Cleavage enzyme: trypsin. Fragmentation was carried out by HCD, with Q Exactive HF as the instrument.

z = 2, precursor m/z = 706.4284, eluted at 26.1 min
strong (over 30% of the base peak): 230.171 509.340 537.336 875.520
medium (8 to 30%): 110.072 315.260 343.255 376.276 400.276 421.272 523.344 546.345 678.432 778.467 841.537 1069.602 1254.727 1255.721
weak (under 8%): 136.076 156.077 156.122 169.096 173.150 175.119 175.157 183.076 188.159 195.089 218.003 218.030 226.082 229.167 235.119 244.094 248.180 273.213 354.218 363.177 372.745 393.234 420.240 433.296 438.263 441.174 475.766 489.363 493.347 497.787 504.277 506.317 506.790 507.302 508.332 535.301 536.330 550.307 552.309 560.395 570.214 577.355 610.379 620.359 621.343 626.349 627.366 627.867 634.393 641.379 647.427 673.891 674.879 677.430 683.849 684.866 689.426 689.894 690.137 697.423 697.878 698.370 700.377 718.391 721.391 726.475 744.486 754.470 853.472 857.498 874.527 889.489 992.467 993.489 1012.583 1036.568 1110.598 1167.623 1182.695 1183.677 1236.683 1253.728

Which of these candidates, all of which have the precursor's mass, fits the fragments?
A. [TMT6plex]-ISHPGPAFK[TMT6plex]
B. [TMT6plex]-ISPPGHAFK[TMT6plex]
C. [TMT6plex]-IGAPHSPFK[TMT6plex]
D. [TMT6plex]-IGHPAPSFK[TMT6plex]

[TMT6plex]-IGHPAPSFK[TMT6plex], candidate D.

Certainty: very high, 99%
Assignments: 376.276 y1+; 523.344 y2+; 610.379 y3+; 354.218 y4++; 778.467 y5+; 875.520 y6+; 438.263 y6++; 1012.583 y7+; 506.790 y7++; 1069.602 y8+; 535.301 y8++; 343.255 b1+; 400.276 b2+; 537.336 b3+; 634.393 b4+; 506.317 y2-NH3+; 497.787 y7-H2O++; 315.260 a1+; 509.340 a3+; 697.423 precursor-H2O++; 169.096 int(PA); 195.089 int(GH); 235.119 int(HP); 363.177 int(GHPA); 110.072 Imm-H; 230.171 cleaved tag